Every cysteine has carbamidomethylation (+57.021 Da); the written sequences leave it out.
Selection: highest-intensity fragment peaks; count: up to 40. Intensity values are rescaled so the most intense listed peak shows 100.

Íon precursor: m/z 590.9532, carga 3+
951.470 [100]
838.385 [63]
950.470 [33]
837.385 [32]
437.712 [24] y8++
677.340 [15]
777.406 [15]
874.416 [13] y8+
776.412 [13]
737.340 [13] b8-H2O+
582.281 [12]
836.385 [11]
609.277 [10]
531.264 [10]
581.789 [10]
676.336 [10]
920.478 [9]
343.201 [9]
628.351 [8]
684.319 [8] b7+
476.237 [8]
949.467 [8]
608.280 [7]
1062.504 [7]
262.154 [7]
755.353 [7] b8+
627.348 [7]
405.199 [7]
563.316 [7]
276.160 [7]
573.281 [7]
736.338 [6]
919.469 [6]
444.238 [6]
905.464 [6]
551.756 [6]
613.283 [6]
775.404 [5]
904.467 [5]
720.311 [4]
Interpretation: AAPVDTEAAAPAEETKAE
Estimated confidence: weak
Neutral mass: 1769.838 Da
Probable co-eluting peptide: TQITQMAEEK (2+), giving y3+ = 405.199, y4+ = 476.237, y7+ = 836.385, y8+ = 949.467

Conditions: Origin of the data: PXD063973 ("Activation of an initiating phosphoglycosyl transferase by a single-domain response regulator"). Derived from Myxococcus xanthus DK 1622. Sample details: strain: DK1622 background; material: cells. Peptides were produced with trypsin as the protease. Which instrument and fragmentation? Orbitrap Exploris 480 and HCD.